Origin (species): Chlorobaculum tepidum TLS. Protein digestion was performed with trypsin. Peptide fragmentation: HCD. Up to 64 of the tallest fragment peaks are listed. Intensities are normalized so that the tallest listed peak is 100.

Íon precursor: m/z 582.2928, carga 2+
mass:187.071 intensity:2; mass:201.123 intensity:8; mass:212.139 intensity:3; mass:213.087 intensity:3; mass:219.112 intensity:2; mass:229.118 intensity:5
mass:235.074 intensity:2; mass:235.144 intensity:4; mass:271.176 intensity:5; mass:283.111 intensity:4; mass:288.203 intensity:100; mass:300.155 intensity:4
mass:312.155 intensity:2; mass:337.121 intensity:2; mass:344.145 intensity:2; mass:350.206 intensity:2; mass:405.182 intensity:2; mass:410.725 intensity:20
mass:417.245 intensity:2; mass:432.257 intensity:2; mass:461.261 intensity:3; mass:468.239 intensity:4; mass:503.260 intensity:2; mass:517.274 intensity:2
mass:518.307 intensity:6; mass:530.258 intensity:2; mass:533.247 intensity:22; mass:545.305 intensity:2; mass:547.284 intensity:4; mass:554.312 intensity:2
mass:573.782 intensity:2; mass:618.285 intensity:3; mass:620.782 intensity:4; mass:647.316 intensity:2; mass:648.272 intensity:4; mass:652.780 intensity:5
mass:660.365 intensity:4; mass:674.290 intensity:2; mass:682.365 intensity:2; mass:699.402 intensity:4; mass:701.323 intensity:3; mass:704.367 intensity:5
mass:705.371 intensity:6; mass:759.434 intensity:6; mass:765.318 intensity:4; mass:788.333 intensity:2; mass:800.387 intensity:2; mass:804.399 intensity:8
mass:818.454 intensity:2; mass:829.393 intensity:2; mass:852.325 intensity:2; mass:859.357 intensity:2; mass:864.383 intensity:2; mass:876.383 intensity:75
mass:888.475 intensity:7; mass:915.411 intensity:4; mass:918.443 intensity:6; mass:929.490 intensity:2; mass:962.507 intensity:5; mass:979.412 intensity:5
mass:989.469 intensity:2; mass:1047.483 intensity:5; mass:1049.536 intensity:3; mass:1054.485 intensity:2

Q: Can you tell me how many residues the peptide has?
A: 9 residues in total.

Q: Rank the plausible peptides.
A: VEDFRNDIR
Match probability: 0.99

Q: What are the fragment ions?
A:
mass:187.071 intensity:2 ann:none; mass:201.123 intensity:8 ann:a2; mass:212.139 intensity:3 ann:none; mass:213.087 intensity:3 ann:none; mass:219.112 intensity:2 ann:none; mass:229.118 intensity:5 ann:b2
mass:235.074 intensity:2 ann:none; mass:235.144 intensity:4 ann:none; mass:271.176 intensity:5 ann:y2-NH3; mass:283.111 intensity:4 ann:none; mass:288.203 intensity:100 ann:y2; mass:300.155 intensity:4 ann:none
mass:312.155 intensity:2 ann:none; mass:337.121 intensity:2 ann:none; mass:344.145 intensity:2 ann:b3; mass:350.206 intensity:2 ann:none; mass:405.182 intensity:2 ann:none; mass:410.725 intensity:20 ann:y6^2
mass:417.245 intensity:2 ann:none; mass:432.257 intensity:2 ann:none; mass:461.261 intensity:3 ann:none; mass:468.239 intensity:4 ann:y7^2; mass:503.260 intensity:2 ann:none; mass:517.274 intensity:2 ann:y4
mass:518.307 intensity:6 ann:none; mass:530.258 intensity:2 ann:none; mass:533.247 intensity:22 ann:internal-DFRN; mass:545.305 intensity:2 ann:none; mass:547.284 intensity:4 ann:none; mass:554.312 intensity:2 ann:none
mass:573.782 intensity:2 ann:p-NH3^2; mass:618.285 intensity:3 ann:none; mass:620.782 intensity:4 ann:none; mass:647.316 intensity:2 ann:b5; mass:648.272 intensity:4 ann:none; mass:652.780 intensity:5 ann:none
mass:660.365 intensity:4 ann:none; mass:674.290 intensity:2 ann:none; mass:682.365 intensity:2 ann:none; mass:699.402 intensity:4 ann:none; mass:701.323 intensity:3 ann:none; mass:704.367 intensity:5 ann:none
mass:705.371 intensity:6 ann:none; mass:759.434 intensity:6 ann:none; mass:765.318 intensity:4 ann:none; mass:788.333 intensity:2 ann:none; mass:800.387 intensity:2 ann:none; mass:804.399 intensity:8 ann:none
mass:818.454 intensity:2 ann:none; mass:829.393 intensity:2 ann:none; mass:852.325 intensity:2 ann:none; mass:859.357 intensity:2 ann:b7-NH3; mass:864.383 intensity:2 ann:none; mass:876.383 intensity:75 ann:b7
mass:888.475 intensity:7 ann:none; mass:915.411 intensity:4 ann:none; mass:918.443 intensity:6 ann:y7-NH3; mass:929.490 intensity:2 ann:none; mass:962.507 intensity:5 ann:none; mass:979.412 intensity:5 ann:none
mass:989.469 intensity:2 ann:b8; mass:1047.483 intensity:5 ann:y8-NH3; mass:1049.536 intensity:3 ann:none; mass:1054.485 intensity:2 ann:none
Likely interfering peptide: ETVLGESSDM(+15.99)HQEIR, charge 3, m/z 582.94; its peaks: 417.245 = y3; 545.305 = y4; 682.365 = y5; 829.393 = y6